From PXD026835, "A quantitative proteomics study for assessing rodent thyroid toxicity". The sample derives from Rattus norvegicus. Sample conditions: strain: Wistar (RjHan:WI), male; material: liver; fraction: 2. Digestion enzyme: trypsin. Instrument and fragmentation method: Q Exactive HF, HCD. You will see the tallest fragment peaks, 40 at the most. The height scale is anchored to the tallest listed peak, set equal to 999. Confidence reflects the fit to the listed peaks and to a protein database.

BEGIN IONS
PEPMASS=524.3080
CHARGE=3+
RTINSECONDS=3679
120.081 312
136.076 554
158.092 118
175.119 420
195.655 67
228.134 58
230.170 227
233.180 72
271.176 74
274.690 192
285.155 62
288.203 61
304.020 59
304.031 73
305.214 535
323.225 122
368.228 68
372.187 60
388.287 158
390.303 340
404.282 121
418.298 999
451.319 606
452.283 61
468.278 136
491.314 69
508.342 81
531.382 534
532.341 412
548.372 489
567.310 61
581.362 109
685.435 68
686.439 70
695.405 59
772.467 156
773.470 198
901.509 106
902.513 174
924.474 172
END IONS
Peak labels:
immonium Y: 136.076
y2^2+: 274.690
whole tag: 305.214
a1: 390.303
b1: 418.298
y1: 451.319
b2: 532.341
y2: 548.372
b3: 695.405
b6: 924.474
Match: [+304.2071]-INYGGDVPK[+304.2071] (confidence 99%)
Precursor mass error: +0.6 ppm
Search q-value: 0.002
Precursor neutral mass: 1569.902 Da
Order taken from the database: G4-D6